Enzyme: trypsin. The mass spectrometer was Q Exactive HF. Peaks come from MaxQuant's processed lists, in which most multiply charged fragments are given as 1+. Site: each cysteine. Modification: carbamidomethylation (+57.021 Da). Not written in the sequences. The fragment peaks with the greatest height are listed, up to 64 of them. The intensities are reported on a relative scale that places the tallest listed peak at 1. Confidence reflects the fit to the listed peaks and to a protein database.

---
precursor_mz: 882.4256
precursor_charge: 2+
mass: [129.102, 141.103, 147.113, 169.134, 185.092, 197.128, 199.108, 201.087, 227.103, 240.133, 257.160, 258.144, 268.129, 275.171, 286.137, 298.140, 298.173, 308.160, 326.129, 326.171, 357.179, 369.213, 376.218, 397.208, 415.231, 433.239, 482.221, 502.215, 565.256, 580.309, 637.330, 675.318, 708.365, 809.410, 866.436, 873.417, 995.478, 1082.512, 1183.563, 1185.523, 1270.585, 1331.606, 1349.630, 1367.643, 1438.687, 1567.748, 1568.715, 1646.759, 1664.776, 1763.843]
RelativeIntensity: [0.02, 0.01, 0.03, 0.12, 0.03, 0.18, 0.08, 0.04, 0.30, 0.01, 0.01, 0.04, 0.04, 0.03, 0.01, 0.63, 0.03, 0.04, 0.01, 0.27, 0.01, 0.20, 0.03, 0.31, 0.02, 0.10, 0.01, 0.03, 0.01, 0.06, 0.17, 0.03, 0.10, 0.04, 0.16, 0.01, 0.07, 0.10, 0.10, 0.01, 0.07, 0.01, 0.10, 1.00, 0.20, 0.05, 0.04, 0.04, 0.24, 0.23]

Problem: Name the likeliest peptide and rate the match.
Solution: {"VPEAPSTSEGTAGFGTQK": 0.99}

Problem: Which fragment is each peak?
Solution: 1367.643 is y14 | 298.140 is PEA internal | 397.208 is b4 | 227.103 is PE internal | 326.171 is b3 | 1664.776 is y17 | 1763.843 is precursor | 1438.687 is y15 | 369.213 is a4 | 197.128 is b2 | 637.330 is y6 | 866.436 is y9 | 169.134 is a2 | 1082.512 is y11 | 708.365 is y7 | 433.239 is y4 | 1183.563 is y12 | 1349.630 is y14-18 | 199.108 is PE-28 internal | 1270.585 is y13 | 995.478 is y10 | 580.309 is y5 | 258.144 is y2-17 | 201.087 is EA internal | 268.129 is PST-18 internal | 1646.759 is y17-18 | 308.160 is b3-18 | 809.410 is y8 | 147.113 is y1 | 275.171 is y2 | 376.218 is y3 | 298.173 is a3 | 675.318 is y14-18^2 | 502.215 is PSTSE internal | 185.092 is PS internal | 129.102 is y1-18 | 415.231 is y4-18 | 873.417 is precursor-18^2 | 286.137 is PST internal | 1331.606 is b14 | 257.160 is y2-18 | 482.221 is PEAPS internal | 357.179 is APST internal

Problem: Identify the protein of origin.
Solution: AMP-activated protein kinase glycogen-binding domain-containing protein (BJF96_g7066, A0AA45AK35), residues 303 to 320; number of other genes with the same peptide: 1.

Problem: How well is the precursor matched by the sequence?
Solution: Referenced to the computed m/z of 882.4260, the error is -0.4 ppm.

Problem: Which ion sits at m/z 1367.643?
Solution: What appears at m/z 1367.643 is y14, namely the last 14 residues (PSTSEGTAGFGTQK), charge 1+.